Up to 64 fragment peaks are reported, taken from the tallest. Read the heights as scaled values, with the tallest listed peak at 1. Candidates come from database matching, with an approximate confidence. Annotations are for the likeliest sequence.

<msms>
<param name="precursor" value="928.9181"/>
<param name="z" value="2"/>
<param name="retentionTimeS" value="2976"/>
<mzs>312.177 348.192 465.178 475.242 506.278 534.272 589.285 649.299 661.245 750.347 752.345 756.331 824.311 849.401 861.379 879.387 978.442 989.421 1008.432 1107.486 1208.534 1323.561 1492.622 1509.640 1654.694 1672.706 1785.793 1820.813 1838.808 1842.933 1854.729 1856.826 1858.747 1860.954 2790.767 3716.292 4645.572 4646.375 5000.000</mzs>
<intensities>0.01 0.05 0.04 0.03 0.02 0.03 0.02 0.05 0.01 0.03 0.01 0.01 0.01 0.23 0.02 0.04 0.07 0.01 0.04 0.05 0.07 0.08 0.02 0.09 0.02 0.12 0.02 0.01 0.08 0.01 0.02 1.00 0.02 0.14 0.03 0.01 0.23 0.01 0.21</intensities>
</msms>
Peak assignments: y2 (312.18) | b3 (348.19) | internal-YWD (465.18) | y3 (475.24) | a4 (506.28) | b4 (534.27) | y4 (589.29) | b5 (649.30) | b6 (750.35) | y5 (752.35) | y6 (849.40) | b7-H2O (861.38) | b7 (879.39) | y7 (978.44) | b8 (1008.43) | y8 (1107.49) | y9 (1208.53) | y10 (1323.56) | y11-NH3 (1492.62) | y11 (1509.64) | y12-H2O (1654.69) | y12 (1672.71) | y13 (1785.79) | precursor (1856.83)
Sequence: ALYWDTEEPYNYHR
Probability correct: 99%
Alternative assignments: nothing close
Mods: none | Matched intensity: 73% | Bonds covered: 12 of 13 | Observed mass: 1855.822 Da

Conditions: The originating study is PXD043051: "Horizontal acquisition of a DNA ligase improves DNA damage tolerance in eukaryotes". The biological material was derived from Adineta vaga. Experimental condition: material: whole animal soluble protein extract. Protein cleavage by trypsin. Instrument for these spectra: timsTOF Pro.